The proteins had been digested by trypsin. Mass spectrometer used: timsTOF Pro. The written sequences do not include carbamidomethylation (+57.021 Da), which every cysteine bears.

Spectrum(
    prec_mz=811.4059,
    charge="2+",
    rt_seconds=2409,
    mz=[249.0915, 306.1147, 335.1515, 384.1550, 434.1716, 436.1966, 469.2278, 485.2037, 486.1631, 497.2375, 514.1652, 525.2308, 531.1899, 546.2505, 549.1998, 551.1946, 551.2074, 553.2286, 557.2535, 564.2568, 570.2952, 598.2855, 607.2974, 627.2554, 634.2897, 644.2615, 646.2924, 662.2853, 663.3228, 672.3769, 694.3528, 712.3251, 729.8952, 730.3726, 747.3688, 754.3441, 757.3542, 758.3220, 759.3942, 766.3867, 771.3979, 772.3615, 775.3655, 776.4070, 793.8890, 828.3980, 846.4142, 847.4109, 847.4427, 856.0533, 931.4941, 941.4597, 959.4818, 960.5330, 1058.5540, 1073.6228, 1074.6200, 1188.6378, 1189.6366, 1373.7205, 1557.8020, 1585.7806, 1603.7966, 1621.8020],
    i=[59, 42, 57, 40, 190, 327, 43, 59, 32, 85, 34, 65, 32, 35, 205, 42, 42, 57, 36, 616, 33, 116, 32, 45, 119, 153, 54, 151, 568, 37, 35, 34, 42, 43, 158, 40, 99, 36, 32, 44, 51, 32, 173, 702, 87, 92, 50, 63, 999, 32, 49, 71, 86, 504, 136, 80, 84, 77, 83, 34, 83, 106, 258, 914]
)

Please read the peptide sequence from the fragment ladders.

Precursor m/z = 811.4059, charge = 2+, neutral mass = 1620.797 Da.

Starting from water plus a proton (19.018), the y series reads from the C-terminus:
y2 335.1515: +316.1337 = a gap (could be C(+57.02) + R, in either order)
y3 436.1966: +101.0451 = T
y4 564.2568: +128.0602 = Q
y5 663.3228: +99.0660 = V
y6 776.4070: +113.0842 = L/I
y7 847.4427: +71.0357 = A
y8 960.5330: +113.0903 = L/I
y9 1073.6228: +113.0898 = L/I
y10 1188.6378: +115.0150 = D
y12 1373.7205: +185.0827 = a gap (could be A + N, or G + Q, in either order)
Delta (MH+ - last y): 248.08 = a gap (could be M(+15.99) + T, in either order)

b series, read from the N-terminus, beginning at a proton (1.007):
b2 249.0915: +248.0842 = a gap (could be M(+15.99) + T, in either order)
b3 306.1147: +57.0232 = G
b4 434.1716: +128.0569 = Q
b5 549.1998: +115.0282 = D
b6 662.2853: +113.0855 = L/I
b7 775.3655: +113.0802 = L/I
b8 846.4142: +71.0487 = A
b9 959.4818: +113.0676 = L/I
b10 1058.5540: +99.0722 = V

What the steps support is <248.0842>GQDLLALVQT<316.1337>; they leave the rest open. Each L may be isoleucine.

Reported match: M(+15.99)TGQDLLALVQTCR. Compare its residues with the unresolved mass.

248.0842: M(+15.99)T, 248.083 by calculation
316.1337: C(+57.02)R, 316.132 by calculation
The peptide's calculated mass is 1620.796 Da.

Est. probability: 99%
What each peak is:
y2+ +CR: 335.1515
y3+ +T: 436.1966
y4+ +Q: 564.2568
y5+ +V: 663.3228
y6+ +L: 776.4070
y7+ +A: 847.4427
y8+ +L: 960.5330
y9+ +L: 1073.6228
y10+ +D: 1188.6378
y12+ +GQ: 1373.7205
b2+ +M(+15.99)T: 249.0915
b3+ +G: 306.1147
b4+ +Q: 434.1716
b5+ +D: 549.1998
b6+ +L: 662.2853
b7+ +L: 775.3655
b8+ +A: 846.4142
b9+ +L: 959.4818
b10+ +V: 1058.5540
y4-H2O+: 546.2505
y5-NH3+: 646.2924
y6-NH3+: 759.3942
b5-CH4SO+: 485.2037
b5-H2O+: 531.1899
b6-CH4SO+: 598.2855
b6-H2O+: 644.2615
b7-H2O+: 757.3542
b8-H2O+: 828.3980
b9-H2O+: 941.4597
a6+: 634.2897
a7+: 747.3688
a9+: 931.4941
precursor+: 1621.8020
y9+ isotope: 1074.6200
y10+ isotope: 1189.6366